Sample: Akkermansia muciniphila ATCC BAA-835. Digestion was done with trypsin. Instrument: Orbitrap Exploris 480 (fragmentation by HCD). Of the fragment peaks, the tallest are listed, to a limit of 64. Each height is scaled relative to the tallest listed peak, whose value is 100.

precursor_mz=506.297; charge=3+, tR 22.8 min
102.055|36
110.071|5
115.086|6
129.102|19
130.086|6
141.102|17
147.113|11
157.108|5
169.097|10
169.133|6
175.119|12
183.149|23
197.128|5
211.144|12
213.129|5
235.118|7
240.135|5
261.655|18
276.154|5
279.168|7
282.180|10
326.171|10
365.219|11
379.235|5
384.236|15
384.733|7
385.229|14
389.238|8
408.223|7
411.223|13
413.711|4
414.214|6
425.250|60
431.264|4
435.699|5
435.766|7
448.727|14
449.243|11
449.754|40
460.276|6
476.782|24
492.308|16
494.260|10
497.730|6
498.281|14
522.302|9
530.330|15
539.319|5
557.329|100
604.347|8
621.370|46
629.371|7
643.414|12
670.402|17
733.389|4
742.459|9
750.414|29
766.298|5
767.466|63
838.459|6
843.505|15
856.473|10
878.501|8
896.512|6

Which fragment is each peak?
147.113 → y1
276.154 → y2
389.238 → y3
460.276 → y4
557.329 → y5
279.168 → y5^2+
767.466 → y7
384.236 → y7^2+
896.512 → y8
425.250 → b4
213.129 → b4^2+
522.302 → b5
261.655 → b5^2+
621.370 → b6
750.414 → b7
129.102 → y1-H2O
130.086 → y1-NH3
539.319 → y5-H2O
878.501 → y8-H2O
240.135 → b2-NH3
169.097 → b3-NH3^2+
408.223 → b4-NH3
604.347 → b6-NH3
733.389 → b7-NH3
169.133 → internal PV-CO
183.149 → internal PL-CO
197.128 → internal PV
211.144 → internal PL
282.180 → internal LPA
326.171 → internal PVE
365.219 → internal PAPV
379.235 → internal PLPA
411.223 → internal PALE
494.260 → internal PAPVE
102.055 → imm E

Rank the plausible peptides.
KQPAPVEPLPALEK [0.99]

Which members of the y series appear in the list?
y1, y2, y3, y4, y5, y7 and y8.

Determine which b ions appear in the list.
b4, b5, b6 and b7.